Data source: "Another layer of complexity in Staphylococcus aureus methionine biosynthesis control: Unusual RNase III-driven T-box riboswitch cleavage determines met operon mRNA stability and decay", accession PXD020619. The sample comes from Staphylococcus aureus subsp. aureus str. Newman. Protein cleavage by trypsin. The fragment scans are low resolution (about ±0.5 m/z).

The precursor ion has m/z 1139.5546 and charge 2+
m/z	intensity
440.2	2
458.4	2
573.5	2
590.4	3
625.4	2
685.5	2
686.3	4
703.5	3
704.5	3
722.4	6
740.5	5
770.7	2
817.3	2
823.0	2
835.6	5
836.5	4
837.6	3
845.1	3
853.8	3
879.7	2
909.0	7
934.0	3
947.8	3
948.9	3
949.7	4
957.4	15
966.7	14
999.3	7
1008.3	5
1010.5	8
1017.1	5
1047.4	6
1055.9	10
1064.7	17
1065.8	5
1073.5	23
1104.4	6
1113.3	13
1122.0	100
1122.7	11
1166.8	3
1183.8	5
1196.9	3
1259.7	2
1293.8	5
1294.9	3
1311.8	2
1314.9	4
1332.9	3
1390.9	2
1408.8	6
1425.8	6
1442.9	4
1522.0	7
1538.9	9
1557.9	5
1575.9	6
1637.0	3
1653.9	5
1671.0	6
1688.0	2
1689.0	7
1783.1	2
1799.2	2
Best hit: EEK(+8)TEDINQTK(+8)QDIQDTLN
Estimated probability: 0.99
Mods: a heavy SILAC label on K3 and a heavy SILAC label on K11
Molecular formula: C80[13C]12H152N22[15N]4O40
Calculated monoisotopic mass: 2277.0943 Da
Matched intensity: 42%
Backbone bonds with an ion: 10 of 18
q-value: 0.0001
Observed mass: 2277.095 Da
Fragment matches:
mz,ion
590.4,y5
625.4,b5
685.5,y6-H2O
703.5,y6
722.4,b6-H2O
740.5,b6
835.6,b7-H2O
949.7,b8-H2O
966.7,b16²⁺
1064.7,y9-H2O
1065.8,y9-H2O 13C
1073.5,b18²⁺
1166.8,y10-NH3
1183.8,y10
1293.8,y11-H2O
1294.9,y11-H2O 13C
1311.8,y11
1314.9,b11-H2O
1332.9,b11
1408.8,y12-NH3
1425.8,y12
1442.9,b12-H2O
1522.0,y13-NH3
1538.9,y13
1557.9,b13-H2O
1575.9,b13
1637.0,y14-NH3
1653.9,y14
1671.0,b14-H2O
1689.0,b14